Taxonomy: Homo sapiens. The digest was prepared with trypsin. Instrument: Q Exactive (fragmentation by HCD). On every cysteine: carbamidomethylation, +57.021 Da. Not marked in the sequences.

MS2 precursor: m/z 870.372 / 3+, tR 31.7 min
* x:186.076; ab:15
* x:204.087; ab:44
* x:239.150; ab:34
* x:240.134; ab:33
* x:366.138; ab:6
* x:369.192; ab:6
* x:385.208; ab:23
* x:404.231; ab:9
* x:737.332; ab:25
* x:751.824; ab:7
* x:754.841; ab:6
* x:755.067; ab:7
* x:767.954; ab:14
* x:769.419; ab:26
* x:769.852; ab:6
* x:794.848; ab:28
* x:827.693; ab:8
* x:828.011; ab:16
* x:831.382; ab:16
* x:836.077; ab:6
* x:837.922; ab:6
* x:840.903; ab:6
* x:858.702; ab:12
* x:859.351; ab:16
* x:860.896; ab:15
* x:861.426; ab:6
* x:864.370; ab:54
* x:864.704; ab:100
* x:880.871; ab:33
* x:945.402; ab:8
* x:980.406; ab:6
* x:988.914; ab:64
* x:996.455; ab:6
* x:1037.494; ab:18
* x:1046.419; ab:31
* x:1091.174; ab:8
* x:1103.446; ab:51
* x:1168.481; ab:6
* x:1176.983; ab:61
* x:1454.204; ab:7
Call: QKFNDSEGDDTEETEDYRQFR
P(correct): 90%
Molecular formula: C108H157N31O45 | Calculated monoisotopic mass: 2608.0950 Da | Backbone bonds with an ion: 10 of 20 | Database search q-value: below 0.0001 | Observed mass: 2608.094 Da
Labelled peaks: 239.150 -> b2-H2O; 240.134 -> b2-NH3; 385.208 -> y5²⁺; 404.231 -> b3; 737.332 -> y11²⁺; 769.419 -> y5; 794.848 -> y12²⁺; 827.693 -> y20³⁺; 864.370 -> prec-H2O³⁺; 864.704 -> prec-NH3³⁺; 880.871 -> y14²⁺; 945.402 -> y15²⁺; 980.406 -> y16-NH3²⁺; 988.914 -> y16²⁺; 996.455 -> y7-NH3; 1046.419 -> y17²⁺; 1103.446 -> y18²⁺; 1168.481 -> y19-NH3²⁺; 1176.983 -> y19²⁺